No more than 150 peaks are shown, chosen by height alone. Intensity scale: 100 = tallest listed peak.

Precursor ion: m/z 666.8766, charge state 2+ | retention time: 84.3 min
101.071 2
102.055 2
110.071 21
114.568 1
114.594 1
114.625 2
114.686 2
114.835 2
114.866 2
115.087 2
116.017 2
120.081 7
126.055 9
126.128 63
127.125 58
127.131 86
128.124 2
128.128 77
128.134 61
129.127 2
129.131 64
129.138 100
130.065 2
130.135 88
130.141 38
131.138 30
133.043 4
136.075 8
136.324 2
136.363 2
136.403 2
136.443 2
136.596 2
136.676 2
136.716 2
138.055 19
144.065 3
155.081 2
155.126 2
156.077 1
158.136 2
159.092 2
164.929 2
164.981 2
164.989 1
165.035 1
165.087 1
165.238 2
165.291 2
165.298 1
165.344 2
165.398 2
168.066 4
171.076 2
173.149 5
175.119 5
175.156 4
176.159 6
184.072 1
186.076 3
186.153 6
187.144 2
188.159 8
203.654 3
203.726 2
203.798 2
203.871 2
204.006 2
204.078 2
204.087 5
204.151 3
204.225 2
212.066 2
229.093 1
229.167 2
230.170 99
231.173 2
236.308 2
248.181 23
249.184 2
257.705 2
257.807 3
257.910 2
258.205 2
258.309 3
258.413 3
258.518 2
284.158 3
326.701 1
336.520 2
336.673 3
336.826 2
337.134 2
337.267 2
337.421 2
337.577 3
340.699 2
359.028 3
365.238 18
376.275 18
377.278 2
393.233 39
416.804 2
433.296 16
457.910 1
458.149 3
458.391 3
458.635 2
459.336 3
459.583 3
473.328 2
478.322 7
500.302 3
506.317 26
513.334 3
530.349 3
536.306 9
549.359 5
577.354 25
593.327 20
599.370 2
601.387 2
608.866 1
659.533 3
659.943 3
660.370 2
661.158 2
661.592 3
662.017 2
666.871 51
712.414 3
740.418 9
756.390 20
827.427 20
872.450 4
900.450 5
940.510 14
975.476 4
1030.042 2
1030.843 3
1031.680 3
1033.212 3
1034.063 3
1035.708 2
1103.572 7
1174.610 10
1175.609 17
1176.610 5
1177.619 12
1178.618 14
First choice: (+229.16)-YLAYC(+57.02)GK(+229.16) (0.90)
Mods: a TMT 6/10/11-plex tag on the N-terminus, carbamidomethylation on C5 and a TMT 6/10/11-plex tag on K7 | Molecular formula: C56[13C]8H99N11[15N]2O15S | Backbone bonds with an ion: 6 of 6 | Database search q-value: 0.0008 | Organism: Mus musculus | Observed mass: 1331.739 Da
Ion assignments: 126.13 tag reporter, 127.13 tag reporter, 127.13 tag reporter, 128.12 tag reporter, 128.13 tag reporter, 128.13 tag reporter, 129.13 tag reporter, 129.13 tag reporter, 129.14 tag reporter, 130.14 tag reporter, 130.14 tag reporter, 131.14 tag reporter, 133.04 immonium C(cam), 136.08 immonium Y, 230.17 intact tag, 231.17 intact tag M+1, 365.24 a_1, 376.28 y_1, 377.28 y_1 M+1, 393.23 b_1, 433.30 y_2, 478.32 a_2, 506.32 b_2, 549.36 a_3, 577.35 b_3, 593.33 y_3, 666.87 precursor^2, 740.42 b_4, 756.39 y_4, 827.43 y_5, 872.45 a_5, 900.45 b_5, 940.51 y_6

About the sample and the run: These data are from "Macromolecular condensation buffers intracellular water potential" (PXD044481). Source organism: Mus musculus. Experimental condition: material: primary lung fibroblasts; tmt channels: control, hypoosmotic, hyperosmotic, low temperature, high temperature (duplicates) mixed in one run. Proteins were cut into peptides with trypsin. MS/MS on Q Exactive, fragmentation by HCD.